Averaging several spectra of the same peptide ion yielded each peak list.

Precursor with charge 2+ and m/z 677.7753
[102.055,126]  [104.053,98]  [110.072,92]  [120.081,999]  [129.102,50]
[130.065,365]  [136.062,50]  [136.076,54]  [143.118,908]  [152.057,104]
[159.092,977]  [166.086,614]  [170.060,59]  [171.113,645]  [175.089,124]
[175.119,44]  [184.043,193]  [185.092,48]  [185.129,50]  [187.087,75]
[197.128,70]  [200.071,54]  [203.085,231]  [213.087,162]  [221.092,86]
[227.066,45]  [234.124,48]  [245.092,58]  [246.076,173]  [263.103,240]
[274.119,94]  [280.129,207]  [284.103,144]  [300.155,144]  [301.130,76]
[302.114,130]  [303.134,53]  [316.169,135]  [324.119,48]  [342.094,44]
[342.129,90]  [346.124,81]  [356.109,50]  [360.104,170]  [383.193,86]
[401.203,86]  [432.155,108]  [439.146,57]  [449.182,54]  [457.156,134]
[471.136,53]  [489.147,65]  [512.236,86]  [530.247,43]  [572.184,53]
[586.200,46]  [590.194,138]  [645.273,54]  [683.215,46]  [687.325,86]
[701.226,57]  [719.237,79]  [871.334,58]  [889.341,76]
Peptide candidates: {"AVETEDEDWNF": "near certain"}
Modified residues: none | Molecular formula: C59H79N13O24 | Calculated mass: 1353.5361 Da | Protein: Ribonucleoside-diphosphate reductase 2 subunit beta (nrdF, P37146) | Protein positions: 309-319 | Stretches of unproven order: A1-V2, E7-D8
Ions assigned:
  102.055 E immonium
  120.081 F immonium
  143.118 a2
  159.092 W immonium
  166.086 y1
  171.113 b2
  263.103 y2-NH3
  274.119 internal-DW-CO
  280.129 y2
  300.155 b3
  301.130 internal-WN
  302.114 internal-DW
  342.094 internal-DED-H2O
  346.124 internal-TED
  360.104 internal-DED
  383.193 b4-H2O
  401.203 b4
  449.182 y3-NH3
  489.147 internal-EDED
  512.236 b5-H2O
  530.247 b5
  645.273 b6
  871.334 b8-H2O
  889.341 b8

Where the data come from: The sample is from Escherichia coli. The peptide ions were fragmented by HCD.